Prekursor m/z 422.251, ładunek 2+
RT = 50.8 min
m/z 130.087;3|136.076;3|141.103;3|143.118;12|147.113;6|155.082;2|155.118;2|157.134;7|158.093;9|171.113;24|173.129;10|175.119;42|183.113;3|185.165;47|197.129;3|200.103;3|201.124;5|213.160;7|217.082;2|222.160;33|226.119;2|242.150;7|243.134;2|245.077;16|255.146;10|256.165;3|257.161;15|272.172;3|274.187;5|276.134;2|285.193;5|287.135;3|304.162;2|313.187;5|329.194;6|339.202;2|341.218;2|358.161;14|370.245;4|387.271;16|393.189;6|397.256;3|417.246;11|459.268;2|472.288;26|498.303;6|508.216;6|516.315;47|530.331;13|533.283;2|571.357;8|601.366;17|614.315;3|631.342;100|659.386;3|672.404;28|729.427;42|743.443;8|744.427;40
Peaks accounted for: y1 +R 175.12, y2 +V 274.19, y3 +I 387.27, y4 +E 516.32, y5 +D 631.34, y6 +L 744.43, b2 +VL 213.16, y1-NH3 158.09, y2-NH3 257.16, y3-NH3 370.25, y4-H2O 498.30, y5-NH3 614.32, a2 185.17, int DE-CO 217.08, int EI 243.13, int DE 245.08, int LDE 358.16
Peptide call: VLDEIVR (almost certain, 99%)
Mods: none | Chemical formula: C37H66N10O12 | Monoisotopic mass: 842.4862 Da | Matched intensity: 52% | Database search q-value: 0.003 | Protein: TOM1-like protein 2 (KK1_025451, A0A151SD01) | Residues: 127-133

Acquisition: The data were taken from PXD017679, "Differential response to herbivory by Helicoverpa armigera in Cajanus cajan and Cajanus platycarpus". organism=Cajanus cajan. Conditions of this sample: material: leaf. The protease used was trypsin. Instrument | Q Exactive HF.